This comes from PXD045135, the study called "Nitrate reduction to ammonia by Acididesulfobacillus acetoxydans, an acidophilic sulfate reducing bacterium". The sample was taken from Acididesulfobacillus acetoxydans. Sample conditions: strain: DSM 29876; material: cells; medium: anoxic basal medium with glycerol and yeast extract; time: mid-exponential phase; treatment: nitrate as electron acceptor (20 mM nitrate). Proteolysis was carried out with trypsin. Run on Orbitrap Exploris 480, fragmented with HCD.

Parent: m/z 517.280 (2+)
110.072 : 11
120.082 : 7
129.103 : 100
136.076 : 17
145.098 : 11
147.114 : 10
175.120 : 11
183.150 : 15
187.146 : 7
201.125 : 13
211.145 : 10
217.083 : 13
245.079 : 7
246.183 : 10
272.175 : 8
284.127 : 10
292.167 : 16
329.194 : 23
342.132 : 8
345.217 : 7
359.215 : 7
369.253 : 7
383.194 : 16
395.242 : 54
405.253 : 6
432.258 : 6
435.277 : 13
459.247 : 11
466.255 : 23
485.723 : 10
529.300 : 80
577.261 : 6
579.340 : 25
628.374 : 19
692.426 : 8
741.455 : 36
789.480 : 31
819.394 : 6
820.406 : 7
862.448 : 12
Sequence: DEPLLHPGR, 99%
Modifications: none
Calculated mass: 1032.5352 Da
Share of listed intensity explained: 31%
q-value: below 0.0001
Measured neutral mass: 1032.545 Da
Order taken from the database: D1-E2, P7-G8
Annotated peaks: 175.120 = y1, 329.194 = y3, 466.255 = y4, 579.340 = y5, 692.426 = y6, 789.480 = y7, 395.242 = y7²⁺, 245.079 = b2, 342.132 = b3, 217.083 = a2, 110.072 = imm H
Probable co-eluting peptide: YKLVPGEVK, charge 2, m/z 516.81; its peaks: 147.114 = y1, 246.183 = y2, 292.167 = b2, 405.253 = b3, 529.300 = y5, 628.374 = y6, 741.455 = y7